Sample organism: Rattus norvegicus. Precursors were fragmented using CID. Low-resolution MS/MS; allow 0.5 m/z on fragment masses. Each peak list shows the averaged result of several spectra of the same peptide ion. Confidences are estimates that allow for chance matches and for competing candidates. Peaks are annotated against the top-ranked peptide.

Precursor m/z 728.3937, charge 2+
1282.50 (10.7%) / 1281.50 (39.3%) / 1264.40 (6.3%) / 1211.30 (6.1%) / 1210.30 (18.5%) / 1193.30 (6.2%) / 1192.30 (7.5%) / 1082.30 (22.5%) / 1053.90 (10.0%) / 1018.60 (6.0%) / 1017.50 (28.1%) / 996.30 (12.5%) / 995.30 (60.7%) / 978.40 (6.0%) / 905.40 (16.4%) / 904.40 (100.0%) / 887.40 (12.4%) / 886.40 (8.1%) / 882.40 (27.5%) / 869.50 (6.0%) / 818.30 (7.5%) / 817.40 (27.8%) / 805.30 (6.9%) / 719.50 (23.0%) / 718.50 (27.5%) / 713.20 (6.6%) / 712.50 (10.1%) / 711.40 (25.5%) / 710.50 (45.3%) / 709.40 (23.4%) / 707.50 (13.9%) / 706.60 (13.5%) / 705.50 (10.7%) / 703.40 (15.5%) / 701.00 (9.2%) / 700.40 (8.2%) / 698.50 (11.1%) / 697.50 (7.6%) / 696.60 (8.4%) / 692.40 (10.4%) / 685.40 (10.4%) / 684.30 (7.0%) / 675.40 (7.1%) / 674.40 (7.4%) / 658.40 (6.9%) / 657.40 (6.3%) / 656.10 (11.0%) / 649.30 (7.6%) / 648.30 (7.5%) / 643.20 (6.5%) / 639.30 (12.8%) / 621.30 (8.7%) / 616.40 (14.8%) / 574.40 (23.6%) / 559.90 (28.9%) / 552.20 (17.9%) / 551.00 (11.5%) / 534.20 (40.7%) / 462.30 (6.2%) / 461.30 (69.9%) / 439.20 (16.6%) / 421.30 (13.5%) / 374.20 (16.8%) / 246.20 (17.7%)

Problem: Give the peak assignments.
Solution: y2 +AR = 246.20, y3 +Q = 374.20, y4 +S = 461.30, y5 +L = 574.40, y6 +E = 703.40, y7 +N = 817.40, y8 +S = 904.40, y9 +L = 1017.50, y10(2+) +T = 559.90, y11(2+) +L = 616.40, b4 = 439.20, b5 +L = 552.20, b6 +S = 639.30, b8 +NE = 882.40, b9 +L = 995.30, b12 +SQA = 1281.50, y6-18 = 685.40, y8-18 = 886.40, y8-17 = 887.40, b4-18 = 421.30, b5-18 = 534.20, b6-18 = 621.30, b9-17 = 978.40, b12-17 = 1264.40, y4 isotope = 462.30, y7 isotope = 818.30, y8 isotope = 905.40, b9 isotope = 996.30, y9 isotope = 1018.60, b12 isotope = 1282.50

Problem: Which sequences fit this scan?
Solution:
* Q(-17.03)LLTLSNELSQAR - 99%